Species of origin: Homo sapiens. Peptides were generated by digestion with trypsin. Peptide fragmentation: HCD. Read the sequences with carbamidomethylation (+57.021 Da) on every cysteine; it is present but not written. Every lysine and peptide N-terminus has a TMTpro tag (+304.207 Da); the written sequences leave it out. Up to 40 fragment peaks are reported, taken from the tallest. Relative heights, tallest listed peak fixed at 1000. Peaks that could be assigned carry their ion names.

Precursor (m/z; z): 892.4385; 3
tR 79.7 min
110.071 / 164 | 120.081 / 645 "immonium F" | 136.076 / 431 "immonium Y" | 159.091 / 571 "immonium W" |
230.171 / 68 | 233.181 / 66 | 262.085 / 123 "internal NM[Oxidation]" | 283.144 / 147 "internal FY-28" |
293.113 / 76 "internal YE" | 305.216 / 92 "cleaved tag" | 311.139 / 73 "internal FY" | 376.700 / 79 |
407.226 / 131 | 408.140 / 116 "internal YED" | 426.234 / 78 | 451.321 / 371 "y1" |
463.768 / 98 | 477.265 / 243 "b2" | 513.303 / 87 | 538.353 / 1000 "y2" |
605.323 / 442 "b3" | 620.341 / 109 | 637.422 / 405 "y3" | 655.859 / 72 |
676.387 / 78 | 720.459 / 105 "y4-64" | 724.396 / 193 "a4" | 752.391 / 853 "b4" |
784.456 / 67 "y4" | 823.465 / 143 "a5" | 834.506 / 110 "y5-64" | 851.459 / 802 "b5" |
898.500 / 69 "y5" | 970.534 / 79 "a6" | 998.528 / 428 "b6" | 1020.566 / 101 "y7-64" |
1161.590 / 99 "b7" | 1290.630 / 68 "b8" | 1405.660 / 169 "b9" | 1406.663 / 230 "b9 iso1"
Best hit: GDQFVFYEDWGENM[Oxidation]VSK (confidence 99%)
Mass error: +2.5 ppm; Matched intensity: 89%; Backbone bonds with an ion: 13 of 16; Precursor neutral mass: 2674.294 Da; Residues whose order the peaks leave open: G1-D2, W10-E12